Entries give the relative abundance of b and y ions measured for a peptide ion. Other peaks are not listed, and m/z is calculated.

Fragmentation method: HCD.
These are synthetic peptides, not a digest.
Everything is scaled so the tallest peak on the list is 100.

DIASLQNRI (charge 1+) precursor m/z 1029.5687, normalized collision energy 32
[229.118:11] b2
[288.203:6] y2
[300.155:14] b3
[387.187:20] b4
[402.246:7] y3
[500.271:6] b5
[530.305:6] y4
[628.330:5] b6
[643.389:6] y5
[730.421:3] y6
[742.373:2] b7
[801.458:26] y7
[898.474:18] b8
[914.542:100] y8

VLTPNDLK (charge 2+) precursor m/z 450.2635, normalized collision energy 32
[147.113:13] y1
[213.160:67] b2
[260.197:43] y2
[293.663:16] y5²⁺
[314.207:8] b3
[344.187:5] y6²⁺
[375.224:14] y3
[489.267:18] y4
[586.320:99] y5
[687.367:100] y6
[800.451:17] y7

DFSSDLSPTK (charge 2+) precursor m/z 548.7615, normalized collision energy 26
[147.113:2] y1
[248.160:1] y2
[263.103:31] b2
[345.213:14] y3
[350.135:7] b3
[374.198:1] y7²⁺
[417.714:2] y8²⁺
[432.245:12] y4
[437.167:1] b4
[491.248:2] y9²⁺
[545.329:8] y5
[552.194:1] b5
[660.356:12] y6
[665.278:2] b6
[747.388:27] y7
[752.310:1] b7
[834.420:100] y8
[950.410:1] b9

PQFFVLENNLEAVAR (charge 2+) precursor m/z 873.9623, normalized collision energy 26
[175.119:9] y1
[226.119:100] b2
[246.156:22] y2
[345.224:7] y3
[373.187:65] b3
[416.262:18] y4
[520.255:50] b4
[545.304:14] y5
[564.804:1] y10²⁺
[614.338:1] y11²⁺
[619.324:49] b5
[658.388:9] y6
[732.408:25] b6
[761.407:5] y13²⁺
[772.431:17] y7
[825.436:3] y14²⁺
[861.451:15] b7
[886.474:49] y8
[975.493:5] b8
[1015.517:71] y9
[1089.536:3] b9
[1128.601:98] y10
[1202.620:4] b10
[1227.669:45] y11
[1331.663:3] b11
[1374.738:34] y12
[1402.700:2] b12
[1501.769:3] b13
[1521.806:38] y13
[1572.806:1] b14

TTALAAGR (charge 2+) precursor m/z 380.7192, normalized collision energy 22
[175.119:20] y1
[203.103:29] b2
[274.140:12] b3
[303.178:10] y3
[374.215:60] y4
[487.299:12] y5
[558.336:100] y6